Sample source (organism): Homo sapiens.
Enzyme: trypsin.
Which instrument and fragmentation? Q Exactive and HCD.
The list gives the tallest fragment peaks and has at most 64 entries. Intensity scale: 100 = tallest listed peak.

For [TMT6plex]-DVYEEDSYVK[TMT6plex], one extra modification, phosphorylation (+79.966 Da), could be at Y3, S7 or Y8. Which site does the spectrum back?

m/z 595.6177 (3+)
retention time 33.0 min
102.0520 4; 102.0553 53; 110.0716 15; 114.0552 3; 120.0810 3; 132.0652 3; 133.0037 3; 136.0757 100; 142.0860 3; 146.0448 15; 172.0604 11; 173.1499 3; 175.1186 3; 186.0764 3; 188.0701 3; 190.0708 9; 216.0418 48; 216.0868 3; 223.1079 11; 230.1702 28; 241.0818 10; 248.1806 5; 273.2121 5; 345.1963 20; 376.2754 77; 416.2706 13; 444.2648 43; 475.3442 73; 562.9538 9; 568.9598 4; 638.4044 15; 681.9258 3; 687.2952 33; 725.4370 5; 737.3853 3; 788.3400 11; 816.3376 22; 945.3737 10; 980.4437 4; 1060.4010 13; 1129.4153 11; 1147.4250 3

Ion(s) b3 at 687.2952, b4 at 816.3376 and b6 at 1060.4010: match for Y3, no match for S7. Judged by y3 at 638.4044, b3 at 687.2952 and b4 at 816.3376, the fit is to Y3 and not to Y8. Assigned site Y3: [TMT6plex]-DVY[Phospho]EEDSYVK[TMT6plex].

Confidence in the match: firm
Identified fragments:
* 102.0553 = immonium E
* 136.0757 = immonium Y
* 216.0418 = immonium Y(ph)
* 230.1702 = tag ion
* 345.1963 = b1
* 376.2754 = y1
* 416.2706 = a2
* 444.2648 = b2
* 475.3442 = y2
* 562.9538 = precursor-H3PO4+++
* 638.4044 = y3
* 687.2952 = b3
* 725.4370 = y4
* 788.3400 = a4
* 816.3376 = b4
* 945.3737 = b5
* 1060.4010 = b6
* 1129.4153 = b7-H2O
* 1147.4250 = b7